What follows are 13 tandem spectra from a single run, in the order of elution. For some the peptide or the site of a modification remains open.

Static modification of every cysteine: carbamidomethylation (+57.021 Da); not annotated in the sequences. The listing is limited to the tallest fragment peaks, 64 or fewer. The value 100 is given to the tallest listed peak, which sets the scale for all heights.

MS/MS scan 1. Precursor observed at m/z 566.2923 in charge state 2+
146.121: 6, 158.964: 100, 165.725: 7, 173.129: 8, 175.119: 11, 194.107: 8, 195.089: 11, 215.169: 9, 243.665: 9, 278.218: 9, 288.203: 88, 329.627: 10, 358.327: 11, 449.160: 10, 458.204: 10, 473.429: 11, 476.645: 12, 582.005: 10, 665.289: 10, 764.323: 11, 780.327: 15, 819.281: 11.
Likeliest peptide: no confident match

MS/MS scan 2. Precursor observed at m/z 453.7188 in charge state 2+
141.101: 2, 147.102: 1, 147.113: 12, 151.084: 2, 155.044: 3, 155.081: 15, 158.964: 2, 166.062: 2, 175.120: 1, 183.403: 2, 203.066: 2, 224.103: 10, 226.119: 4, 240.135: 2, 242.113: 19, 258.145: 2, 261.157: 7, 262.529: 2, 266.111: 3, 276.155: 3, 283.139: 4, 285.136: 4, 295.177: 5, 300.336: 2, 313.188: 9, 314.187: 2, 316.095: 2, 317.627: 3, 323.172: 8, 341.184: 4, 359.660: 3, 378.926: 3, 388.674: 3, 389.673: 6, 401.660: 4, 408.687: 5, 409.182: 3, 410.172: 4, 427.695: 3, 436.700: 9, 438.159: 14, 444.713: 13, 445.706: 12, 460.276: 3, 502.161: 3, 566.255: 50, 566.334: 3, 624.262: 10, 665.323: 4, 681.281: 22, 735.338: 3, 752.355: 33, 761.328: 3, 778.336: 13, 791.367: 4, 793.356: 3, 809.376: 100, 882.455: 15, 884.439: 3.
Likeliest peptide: GPQSEFNK
Reliability: very low, 35%
What each peak is: 147.11 (y(1)); 261.16 (y(2)); 752.36 (y(6)); 155.08 (b(2)); 283.14 (b(3)); 735.34 (y(6)-NH3); 266.11 (b(3)-NH3); 444.71 (parent-H2O^2+)

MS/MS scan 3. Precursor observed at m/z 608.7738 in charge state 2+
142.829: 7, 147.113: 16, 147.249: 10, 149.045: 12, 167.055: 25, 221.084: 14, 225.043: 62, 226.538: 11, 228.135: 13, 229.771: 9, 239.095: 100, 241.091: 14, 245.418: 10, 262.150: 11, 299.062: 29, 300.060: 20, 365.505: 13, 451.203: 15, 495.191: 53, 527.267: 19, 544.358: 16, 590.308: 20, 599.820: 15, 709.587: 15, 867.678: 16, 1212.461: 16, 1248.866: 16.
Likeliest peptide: unidentified

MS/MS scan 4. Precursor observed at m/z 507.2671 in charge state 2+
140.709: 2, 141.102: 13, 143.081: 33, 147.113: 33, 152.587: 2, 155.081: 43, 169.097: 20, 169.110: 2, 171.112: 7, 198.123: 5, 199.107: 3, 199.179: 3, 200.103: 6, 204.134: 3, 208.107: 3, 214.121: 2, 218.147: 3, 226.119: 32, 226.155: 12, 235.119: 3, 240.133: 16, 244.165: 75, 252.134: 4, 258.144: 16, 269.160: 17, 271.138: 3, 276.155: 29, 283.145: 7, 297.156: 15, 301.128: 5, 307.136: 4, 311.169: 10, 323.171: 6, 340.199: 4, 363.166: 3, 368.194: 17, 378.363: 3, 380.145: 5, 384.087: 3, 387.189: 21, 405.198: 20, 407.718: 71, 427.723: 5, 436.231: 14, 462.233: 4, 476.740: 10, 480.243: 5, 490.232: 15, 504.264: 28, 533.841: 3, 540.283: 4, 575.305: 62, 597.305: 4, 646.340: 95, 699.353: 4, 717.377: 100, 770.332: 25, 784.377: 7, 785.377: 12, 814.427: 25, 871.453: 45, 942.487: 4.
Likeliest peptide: no peptide assigned

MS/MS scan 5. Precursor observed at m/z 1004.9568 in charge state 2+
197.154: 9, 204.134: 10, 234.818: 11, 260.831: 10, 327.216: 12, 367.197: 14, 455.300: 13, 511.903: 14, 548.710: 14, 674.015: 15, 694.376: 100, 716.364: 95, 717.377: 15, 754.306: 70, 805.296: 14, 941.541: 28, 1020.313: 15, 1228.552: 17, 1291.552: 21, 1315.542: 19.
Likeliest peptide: not identified

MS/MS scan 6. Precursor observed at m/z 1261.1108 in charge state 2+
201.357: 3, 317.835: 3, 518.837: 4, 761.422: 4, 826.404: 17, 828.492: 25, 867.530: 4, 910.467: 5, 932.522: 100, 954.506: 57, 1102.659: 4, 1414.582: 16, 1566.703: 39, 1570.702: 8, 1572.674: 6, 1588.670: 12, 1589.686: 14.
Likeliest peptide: not identified

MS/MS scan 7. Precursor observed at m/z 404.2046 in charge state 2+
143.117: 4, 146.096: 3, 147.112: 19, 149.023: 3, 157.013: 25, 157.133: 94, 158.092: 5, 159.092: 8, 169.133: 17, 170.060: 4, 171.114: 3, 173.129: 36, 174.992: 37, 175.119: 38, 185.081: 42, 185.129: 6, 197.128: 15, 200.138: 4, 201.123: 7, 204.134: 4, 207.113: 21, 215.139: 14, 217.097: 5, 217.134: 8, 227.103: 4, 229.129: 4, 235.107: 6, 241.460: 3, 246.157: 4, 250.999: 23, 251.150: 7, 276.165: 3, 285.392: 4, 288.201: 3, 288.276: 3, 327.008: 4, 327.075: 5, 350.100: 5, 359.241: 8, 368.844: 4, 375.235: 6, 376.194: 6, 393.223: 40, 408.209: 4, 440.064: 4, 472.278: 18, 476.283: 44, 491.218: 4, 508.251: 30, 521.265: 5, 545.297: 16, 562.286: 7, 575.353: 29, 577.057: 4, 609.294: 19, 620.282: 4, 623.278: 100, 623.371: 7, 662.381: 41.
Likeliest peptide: AIDDFAR
Reliability: fairly high, 90%
Chemical formula: C35H54N10O12; Mass error: +2.9 ppm; Bonds covered: 5 of 6; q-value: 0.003; Stretches of unproven order: A1-I2
What each peak is: 175.12 (y(1)); 246.16 (y(2)); 393.22 (y(3)); 508.25 (y(4)); 623.28 (y(5)); 185.13 (b(2)); 158.09 (y(1)-NH3); 229.13 (y(2)-NH3); 376.19 (y(3)-NH3); 157.13 (a(2))

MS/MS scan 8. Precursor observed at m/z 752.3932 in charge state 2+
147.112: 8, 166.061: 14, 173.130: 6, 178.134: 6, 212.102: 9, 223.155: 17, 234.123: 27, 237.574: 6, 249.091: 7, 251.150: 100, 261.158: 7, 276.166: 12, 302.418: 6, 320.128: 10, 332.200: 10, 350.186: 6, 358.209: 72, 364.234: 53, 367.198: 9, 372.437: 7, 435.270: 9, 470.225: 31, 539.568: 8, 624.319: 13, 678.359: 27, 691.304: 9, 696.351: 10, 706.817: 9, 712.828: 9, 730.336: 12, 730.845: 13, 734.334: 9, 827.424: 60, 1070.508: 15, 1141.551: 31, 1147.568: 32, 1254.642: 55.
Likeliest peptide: no peptide assigned

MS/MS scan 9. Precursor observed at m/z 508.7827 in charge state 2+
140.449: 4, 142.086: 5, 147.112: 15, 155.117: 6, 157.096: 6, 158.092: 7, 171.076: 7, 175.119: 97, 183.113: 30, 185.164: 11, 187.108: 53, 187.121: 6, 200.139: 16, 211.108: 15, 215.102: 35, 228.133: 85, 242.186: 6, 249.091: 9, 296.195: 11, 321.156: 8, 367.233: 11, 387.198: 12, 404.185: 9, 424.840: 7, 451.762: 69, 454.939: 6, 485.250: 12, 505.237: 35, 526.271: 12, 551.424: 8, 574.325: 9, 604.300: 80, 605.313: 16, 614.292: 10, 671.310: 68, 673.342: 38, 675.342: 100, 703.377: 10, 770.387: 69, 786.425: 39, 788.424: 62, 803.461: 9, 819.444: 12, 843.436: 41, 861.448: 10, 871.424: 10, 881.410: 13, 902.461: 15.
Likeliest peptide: no peptide assigned

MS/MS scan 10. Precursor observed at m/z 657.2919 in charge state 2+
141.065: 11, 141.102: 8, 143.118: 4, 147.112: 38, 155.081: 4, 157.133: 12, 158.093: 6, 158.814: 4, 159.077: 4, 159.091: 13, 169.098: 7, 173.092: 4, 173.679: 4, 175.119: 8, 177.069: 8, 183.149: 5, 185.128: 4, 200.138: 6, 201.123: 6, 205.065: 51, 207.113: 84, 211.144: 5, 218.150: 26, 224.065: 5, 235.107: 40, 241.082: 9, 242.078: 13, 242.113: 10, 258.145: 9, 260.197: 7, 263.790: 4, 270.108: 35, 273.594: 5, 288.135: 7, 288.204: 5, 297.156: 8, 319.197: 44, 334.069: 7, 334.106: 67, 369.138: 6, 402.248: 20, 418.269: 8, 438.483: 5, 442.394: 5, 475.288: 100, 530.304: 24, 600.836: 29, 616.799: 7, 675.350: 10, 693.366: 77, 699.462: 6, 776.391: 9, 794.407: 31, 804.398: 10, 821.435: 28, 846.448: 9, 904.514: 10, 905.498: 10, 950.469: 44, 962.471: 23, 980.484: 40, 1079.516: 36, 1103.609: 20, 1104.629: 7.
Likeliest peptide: not identified
Some peaks fit a peptide that may have been co-isolated: SFEEQYQNLR (2+, m/z 657.31): 175.12 (y(1)); 235.11 (b(2)); 288.20 (y(2)); 402.25 (y(3)); 530.30 (y(4)); 693.37 (y(5)); 950.47 (y(7)); 1079.52 (y(8))

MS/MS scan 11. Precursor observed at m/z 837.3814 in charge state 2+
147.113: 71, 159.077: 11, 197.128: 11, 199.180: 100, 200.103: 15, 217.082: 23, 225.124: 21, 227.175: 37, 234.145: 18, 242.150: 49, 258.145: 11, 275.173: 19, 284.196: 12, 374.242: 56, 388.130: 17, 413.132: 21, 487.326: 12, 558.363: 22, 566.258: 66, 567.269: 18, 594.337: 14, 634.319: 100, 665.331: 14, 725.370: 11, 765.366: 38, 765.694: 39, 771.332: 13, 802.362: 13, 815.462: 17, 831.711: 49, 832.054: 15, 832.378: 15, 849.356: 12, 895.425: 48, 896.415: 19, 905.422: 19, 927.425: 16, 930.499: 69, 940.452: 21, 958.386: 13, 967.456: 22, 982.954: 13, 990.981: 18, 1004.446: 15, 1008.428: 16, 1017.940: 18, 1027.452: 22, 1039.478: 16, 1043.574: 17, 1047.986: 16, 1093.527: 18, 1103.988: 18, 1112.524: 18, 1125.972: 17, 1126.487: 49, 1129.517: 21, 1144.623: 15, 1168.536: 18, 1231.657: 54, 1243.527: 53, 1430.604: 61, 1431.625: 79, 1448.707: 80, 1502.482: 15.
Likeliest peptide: no peptide assigned
Some peaks fit a peptide that may have been co-isolated: IIGCSTIDQEALVQK (2+, m/z 837.94): 147.11 (y(1)); 227.18 (b(2)); 275.17 (y(2)); 284.20 (b(3)); 374.24 (y(3)); 487.33 (y(4)); 558.36 (y(5)); 815.46 (y(7)); 1043.57 (y(9)); 1144.62 (y(10)); 1231.66 (y(11)); 1448.71 (y(13))

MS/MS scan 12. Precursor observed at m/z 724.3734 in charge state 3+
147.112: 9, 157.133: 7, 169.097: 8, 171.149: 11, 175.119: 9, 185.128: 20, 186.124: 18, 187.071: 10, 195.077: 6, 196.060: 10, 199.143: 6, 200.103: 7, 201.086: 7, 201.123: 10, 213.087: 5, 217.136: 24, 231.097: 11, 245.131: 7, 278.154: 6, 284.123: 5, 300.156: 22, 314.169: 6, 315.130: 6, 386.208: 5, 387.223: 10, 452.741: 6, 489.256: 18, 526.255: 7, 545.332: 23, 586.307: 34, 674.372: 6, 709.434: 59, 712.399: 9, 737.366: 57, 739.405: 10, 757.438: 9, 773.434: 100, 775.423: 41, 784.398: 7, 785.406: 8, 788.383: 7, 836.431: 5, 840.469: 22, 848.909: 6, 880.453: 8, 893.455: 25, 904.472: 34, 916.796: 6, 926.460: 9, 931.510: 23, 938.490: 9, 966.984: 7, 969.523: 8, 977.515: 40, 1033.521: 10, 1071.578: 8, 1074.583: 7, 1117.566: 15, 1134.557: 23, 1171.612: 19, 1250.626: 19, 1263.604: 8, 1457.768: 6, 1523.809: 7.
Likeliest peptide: unknown

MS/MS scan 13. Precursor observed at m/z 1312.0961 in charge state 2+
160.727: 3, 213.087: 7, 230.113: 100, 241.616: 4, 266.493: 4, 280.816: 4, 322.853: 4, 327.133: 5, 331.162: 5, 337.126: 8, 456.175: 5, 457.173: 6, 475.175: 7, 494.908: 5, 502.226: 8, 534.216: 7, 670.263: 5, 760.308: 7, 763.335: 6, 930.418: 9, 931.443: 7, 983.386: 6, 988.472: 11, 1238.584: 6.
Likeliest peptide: no peptide assigned

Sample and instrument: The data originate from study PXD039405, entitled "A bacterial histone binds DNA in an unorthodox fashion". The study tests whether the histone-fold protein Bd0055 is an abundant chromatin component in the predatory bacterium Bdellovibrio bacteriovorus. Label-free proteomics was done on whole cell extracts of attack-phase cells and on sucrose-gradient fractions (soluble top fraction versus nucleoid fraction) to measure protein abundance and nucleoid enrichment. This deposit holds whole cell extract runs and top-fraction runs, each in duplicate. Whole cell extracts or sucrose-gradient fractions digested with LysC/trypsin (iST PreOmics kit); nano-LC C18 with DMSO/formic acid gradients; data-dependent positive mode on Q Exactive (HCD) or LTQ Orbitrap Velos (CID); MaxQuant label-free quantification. The sample: organism: Bdellovibrio bacteriovorus; material: cells; extract: whole cell extract; method: Q Exactive, HCD, 120 min gradient. The proteins were cleaved with trypsin. Fragmentation technique: HCD.